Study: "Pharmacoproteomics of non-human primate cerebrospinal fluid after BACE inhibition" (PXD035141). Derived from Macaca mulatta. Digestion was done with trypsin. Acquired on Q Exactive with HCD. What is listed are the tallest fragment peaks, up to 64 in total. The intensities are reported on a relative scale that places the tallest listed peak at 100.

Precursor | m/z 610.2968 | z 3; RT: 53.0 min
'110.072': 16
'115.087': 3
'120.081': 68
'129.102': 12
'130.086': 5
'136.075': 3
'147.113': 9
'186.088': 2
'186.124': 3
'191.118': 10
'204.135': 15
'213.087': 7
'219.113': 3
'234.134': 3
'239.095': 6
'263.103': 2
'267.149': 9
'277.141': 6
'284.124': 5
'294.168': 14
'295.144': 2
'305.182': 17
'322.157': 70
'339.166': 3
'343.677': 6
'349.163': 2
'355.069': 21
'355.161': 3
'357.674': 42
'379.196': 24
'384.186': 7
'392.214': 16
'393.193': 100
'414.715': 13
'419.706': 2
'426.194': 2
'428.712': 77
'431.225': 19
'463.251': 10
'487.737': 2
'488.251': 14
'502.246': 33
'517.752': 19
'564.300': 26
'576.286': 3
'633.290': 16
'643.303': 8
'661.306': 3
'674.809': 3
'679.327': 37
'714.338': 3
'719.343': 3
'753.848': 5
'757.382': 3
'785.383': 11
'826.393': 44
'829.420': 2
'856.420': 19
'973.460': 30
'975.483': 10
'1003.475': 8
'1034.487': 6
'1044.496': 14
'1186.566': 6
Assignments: [(110.072, "imm(H)"), (120.081, "imm(F)"), (129.102, "y1-H2O"), (130.086, "y1-NH3"), (147.113, "y1"), (186.124, "y2-H2O"), (191.118, "internal-AF-CO"), (204.135, "y2"), (213.087, "internal-PD"), (219.113, "internal-AF"), (263.103, "internal-FD"), (267.149, "internal-FF-CO"), (277.141, "b2-NH3"), (284.124, "internal-PDA"), (294.168, "b2"), (295.144, "internal-FF"), (305.182, "y3"), (322.157, "b5++"), (349.163, "b6-NH3++"), (355.161, "internal-PDAA"), (357.674, "b6++"), (384.186, "b7-H2O++"), (392.214, "y4"), (393.193, "b7++"), (419.706, "b8-H2O++"), (426.194, "internal-PDAAA"), (428.712, "b8++"), (431.225, "b3"), (463.251, "y5"), (502.246, "b9++"), (564.300, "y6"), (633.290, "b11++"), (643.303, "b5"), (661.306, "y7-H2O"), (674.809, "b12-H2O++"), (679.327, "y7"), (714.338, "b6"), (719.343, "b13++"), (753.848, "b14-H2O++"), (757.382, "a7"), (785.383, "b7"), (826.393, "y8"), (856.420, "b8"), (973.460, "y9"), (975.483, "a9"), (1003.475, "b9"), (1044.496, "y10"), (1186.566, "y12")]
Best match: HRHPDAAAFFDTASTGK
Estimated probability: 0.99
Modified residues: none; Elemental formula: C80H117N25O25; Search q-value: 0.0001; Precursor neutral mass: 1827.869 Da; Order not fixed by the main ion series: H1-R2, P4-D5